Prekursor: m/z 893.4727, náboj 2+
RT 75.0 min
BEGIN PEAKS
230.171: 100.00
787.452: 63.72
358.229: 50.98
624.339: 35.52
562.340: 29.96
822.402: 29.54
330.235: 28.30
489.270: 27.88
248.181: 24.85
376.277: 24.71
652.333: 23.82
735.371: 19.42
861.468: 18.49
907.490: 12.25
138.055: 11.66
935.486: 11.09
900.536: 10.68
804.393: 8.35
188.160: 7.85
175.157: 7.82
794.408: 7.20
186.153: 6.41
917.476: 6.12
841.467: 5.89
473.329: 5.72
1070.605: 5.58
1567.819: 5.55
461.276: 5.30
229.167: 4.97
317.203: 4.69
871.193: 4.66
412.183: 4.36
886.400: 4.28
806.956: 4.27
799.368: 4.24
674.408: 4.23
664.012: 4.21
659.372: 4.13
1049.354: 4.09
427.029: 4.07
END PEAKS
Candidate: [TMT6plex]-QMYM[Oxidation]SLPQGEK[TMT6plex] (0.99)
Modified residues: a TMT 6/10/11-plex tag on the N-terminus, oxidation on M4 and a TMT 6/10/11-plex tag on K11 | Mass error: +5.7 ppm | Bonds covered: 8 of 10 | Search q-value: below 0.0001 | Neutral mass: 1784.931 Da | Order taken from the database: P7-Q8, G9-E10
Assignments:
BEGIN PEAKS
230.171: 100.00 "intact tag"
787.452: 63.72 "y5"
358.229: 50.98 "b1"
624.339: 35.52 "a3"
562.340: 29.96 "y3"
822.402: 29.54 "b5-CH4SO"
330.235: 28.30 "a1"
489.270: 27.88 "b2"
248.181: 24.85 "?"
376.277: 24.71 "y1"
652.333: 23.82 "b3"
735.371: 19.42 "b4-CH4SO"
861.468: 18.49 "parent-CH4SO 2+"
907.490: 12.25 "?"
138.055: 11.66 "?"
935.486: 11.09 "b6-CH4SO"
900.536: 10.68 "y6"
804.393: 8.35 "?"
188.160: 7.85 "?"
175.157: 7.82 "?"
794.408: 7.20 "?"
186.153: 6.41 "?"
917.476: 6.12 "?"
841.467: 5.89 "?"
473.329: 5.72 "?"
1070.605: 5.58 "y8-CH4SO"
1567.819: 5.55 "?"
461.276: 5.30 "a2"
229.167: 4.97 "?"
317.203: 4.69 "?"
871.193: 4.66 "?"
412.183: 4.36 "internal PQGE"
886.400: 4.28 "b5"
806.956: 4.27 "?"
799.368: 4.24 "b4"
674.408: 4.23 "?"
664.012: 4.21 "?"
659.372: 4.13 "?"
1049.354: 4.09 "?"
427.029: 4.07 "?"
END PEAKS

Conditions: The sample was taken from Mus musculus. Experimental condition: material: spinal cord, Triton X-100 insoluble fraction; extract: 0.5% Triton X-100 insoluble fraction. Digestion was done with trypsin. The mass spectrometer used for acquisition was Orbitrap Fusion Lumos.